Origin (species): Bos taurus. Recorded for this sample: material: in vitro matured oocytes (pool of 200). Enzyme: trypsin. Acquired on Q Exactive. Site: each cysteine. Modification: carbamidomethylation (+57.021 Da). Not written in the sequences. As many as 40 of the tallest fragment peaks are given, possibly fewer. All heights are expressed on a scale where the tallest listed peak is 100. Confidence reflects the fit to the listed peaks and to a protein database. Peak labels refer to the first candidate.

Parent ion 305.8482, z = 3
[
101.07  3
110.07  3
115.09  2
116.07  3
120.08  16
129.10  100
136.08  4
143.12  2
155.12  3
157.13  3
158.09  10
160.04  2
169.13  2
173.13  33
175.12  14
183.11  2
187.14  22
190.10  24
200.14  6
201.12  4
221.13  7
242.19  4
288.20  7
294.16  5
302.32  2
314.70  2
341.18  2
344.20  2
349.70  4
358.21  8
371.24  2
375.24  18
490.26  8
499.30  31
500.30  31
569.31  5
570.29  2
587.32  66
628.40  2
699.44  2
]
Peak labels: y1 = 175.12; y2 = 288.20; y3 = 375.24; y4 = 490.26; y5 = 587.32; y5²⁺ = 294.16; y6²⁺ = 358.21; b2 = 201.12; y1-NH3 = 158.09; y5-H2O = 569.31; y5-NH3 = 570.29; y6-NH3²⁺ = 349.70; b2-H2O = 183.11; a2 = 173.13; internal KPD = 341.18
Best candidate: SLKPDSLR (99%)
Molecular formula: C39H70N12O13 | Theoretical neutral mass: 914.5185 Da | Precursor error: +4.6 ppm | Matched intensity: 40% | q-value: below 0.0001 | Measured neutral mass: 914.523 Da | Stretches of unproven order: S1-L2